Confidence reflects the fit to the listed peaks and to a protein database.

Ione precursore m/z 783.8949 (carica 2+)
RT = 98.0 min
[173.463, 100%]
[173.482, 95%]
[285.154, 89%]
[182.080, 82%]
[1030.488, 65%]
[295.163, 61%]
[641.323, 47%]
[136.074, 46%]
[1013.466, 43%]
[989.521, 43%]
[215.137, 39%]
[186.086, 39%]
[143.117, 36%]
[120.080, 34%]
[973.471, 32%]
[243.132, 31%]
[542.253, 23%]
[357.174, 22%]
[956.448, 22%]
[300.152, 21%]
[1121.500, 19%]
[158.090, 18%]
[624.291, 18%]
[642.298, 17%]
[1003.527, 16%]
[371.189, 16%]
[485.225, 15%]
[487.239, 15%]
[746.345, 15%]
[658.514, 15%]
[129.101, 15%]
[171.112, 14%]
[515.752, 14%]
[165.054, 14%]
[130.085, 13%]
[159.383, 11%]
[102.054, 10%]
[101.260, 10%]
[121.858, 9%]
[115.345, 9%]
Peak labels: 182.080 is y1; 295.163 is y2; 186.086 is b2; 285.154 is b3; 542.253 is b5; 641.323 is b6; 973.471 is b9; 1030.488 is b10; 624.291 is b6-NH3; 956.448 is b9-NH3; 1013.466 is b10-NH3; 158.090 is a2; 143.117 is int. AV-CO; 171.112 is int. AV; 215.137 is int. IE-CO; 243.132 is int. IE; 300.152 is int. AVE; 357.174 is int. VEQ; 371.189 is int. AGIE; 102.054 is imm E; 120.080 is imm F; 136.074 is imm Y
Possible identities:
* NAVEQVFNAGIELY (confidence 0.99)
Theoretical neutral mass: 1565.7726 Da; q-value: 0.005; Protein's organism: Labeo rohita; Peptide ends: one end was not made by the enzyme

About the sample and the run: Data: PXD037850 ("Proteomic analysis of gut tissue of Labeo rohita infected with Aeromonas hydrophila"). Sample organism: Labeo rohita. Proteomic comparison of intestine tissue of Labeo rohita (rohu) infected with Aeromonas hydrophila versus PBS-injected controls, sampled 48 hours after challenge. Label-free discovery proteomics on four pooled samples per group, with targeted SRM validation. Cleaved with trypsin. MS2 spectra: HCD, acquired on Orbitrap Fusion.